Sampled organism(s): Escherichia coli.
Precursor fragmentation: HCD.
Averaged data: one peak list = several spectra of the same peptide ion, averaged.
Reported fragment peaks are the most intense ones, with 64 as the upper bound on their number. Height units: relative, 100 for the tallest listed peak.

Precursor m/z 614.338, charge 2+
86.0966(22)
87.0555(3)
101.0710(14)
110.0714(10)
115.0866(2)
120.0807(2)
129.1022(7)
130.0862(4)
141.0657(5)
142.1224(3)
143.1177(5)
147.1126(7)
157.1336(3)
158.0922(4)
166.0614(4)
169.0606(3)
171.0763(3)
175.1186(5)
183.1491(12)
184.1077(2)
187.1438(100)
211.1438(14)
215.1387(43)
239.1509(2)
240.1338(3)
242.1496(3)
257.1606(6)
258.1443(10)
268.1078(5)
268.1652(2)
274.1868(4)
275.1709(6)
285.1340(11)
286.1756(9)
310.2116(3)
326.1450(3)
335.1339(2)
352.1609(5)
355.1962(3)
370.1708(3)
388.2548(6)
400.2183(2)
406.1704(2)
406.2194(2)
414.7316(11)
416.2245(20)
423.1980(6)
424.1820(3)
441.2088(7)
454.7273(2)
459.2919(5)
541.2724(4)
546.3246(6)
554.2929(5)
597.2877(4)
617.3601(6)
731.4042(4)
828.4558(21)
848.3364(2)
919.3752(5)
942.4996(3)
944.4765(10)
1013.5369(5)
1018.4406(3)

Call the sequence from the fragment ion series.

Since the precursor at m/z 614.338 has charge 2+, its neutral mass is 1226.661 Da.

y series | from C-terminus | start H2O + H+ (19.018):
y1 147.1126: +128.0948 = K
y2 275.1709: +128.0583 = Q
y3 388.2548: +113.0839 = L/I
y4 459.2919: +71.0371 = A
y5 546.3246: +87.0327 = S
y6 617.3601: +71.0355 = A
y7 731.4042: +114.0441 = N
y8 828.4558: +97.0516 = P
y9 942.4996: +114.0438 = N
y10 1013.5369: +71.0373 = A
Difference between MH+ and the last y ion: 214.13 = a gap that may be L/I + T (this step gives no order)

Start at 1.007 (a proton) and follow the b series from the N-terminus:
b2 215.1387: +214.1314 = a gap that may be L/I + T (this step gives no order)
b3 286.1756: +71.0369 = A
b4 400.2183: +114.0427 = N

Together the steps give {214.1314}ANPNASALQK, with each open stretch written as its mass. Read L as L or I.

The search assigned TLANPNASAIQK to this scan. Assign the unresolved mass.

214.1314 = TL (calculated 214.132)
Whole peptide: calculated 1226.662 Da, measured 1226.661.

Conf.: 99%
Ion assignments: Imm-L/I at 86.0966 | Imm-N at 87.0555 | Imm-Q at 101.0710 | y1-18 at 129.1022 | y1-17 at 130.0862 | y1 at 147.1126 | a2 at 187.1438 | b2 at 215.1387 | IQ internal at 242.1496 | y2-18 at 257.1606 | y2-17 at 258.1443 | b3-18 at 268.1652 | y2 at 275.1709 | b3 at 286.1756 | NPN internal at 326.1450 | PNAS internal at 370.1708 | y3 at 388.2548 | b4 at 400.2183 | y8-17^2 at 406.2194 | y8^2 at 414.7316 | PNASA internal at 441.2088 | y4 at 459.2919 | y5 at 546.3246 | PNASAI internal at 554.2929 | y6 at 617.3601 | y7 at 731.4042 | y8 at 828.4558 | y9 at 942.4996 | y10 at 1013.5369